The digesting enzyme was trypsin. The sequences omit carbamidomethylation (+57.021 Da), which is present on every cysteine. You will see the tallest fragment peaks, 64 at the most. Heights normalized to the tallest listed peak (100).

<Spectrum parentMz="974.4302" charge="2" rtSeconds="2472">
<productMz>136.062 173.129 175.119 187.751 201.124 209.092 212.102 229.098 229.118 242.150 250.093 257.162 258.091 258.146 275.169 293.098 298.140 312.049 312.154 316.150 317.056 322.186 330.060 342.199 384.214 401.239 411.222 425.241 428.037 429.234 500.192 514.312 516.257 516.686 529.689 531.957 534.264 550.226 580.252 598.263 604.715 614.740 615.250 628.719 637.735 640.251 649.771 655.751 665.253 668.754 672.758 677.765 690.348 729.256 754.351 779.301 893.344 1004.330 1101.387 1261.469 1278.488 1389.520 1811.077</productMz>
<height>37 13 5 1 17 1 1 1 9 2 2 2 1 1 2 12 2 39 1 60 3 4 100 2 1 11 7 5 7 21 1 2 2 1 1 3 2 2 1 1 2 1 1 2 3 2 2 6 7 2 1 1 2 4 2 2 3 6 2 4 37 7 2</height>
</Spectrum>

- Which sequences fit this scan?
  1) TVDLIQPCQNNDCDQK | 99%

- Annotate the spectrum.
  - y(2), 275.169
- y(4), 550.226
- y(5), 665.253
- y(6), 779.301
- y(7), 893.344
- y(10), 1278.488
- b(2), 201.124
- b(3), 316.150
- b(4), 429.234
- y(2)-H2O, 257.162
- y(2)-NH3, 258.146
- y(10)-NH3, 1261.469
- y(11)-NH3, 1389.520
- b(3)-H2O, 298.140
- b(4)-H2O, 411.222
- a(2), 173.129
- a(4), 401.239
- int DLI, 342.199
- int PCQN, 500.192

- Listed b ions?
  b2, b3 and b4.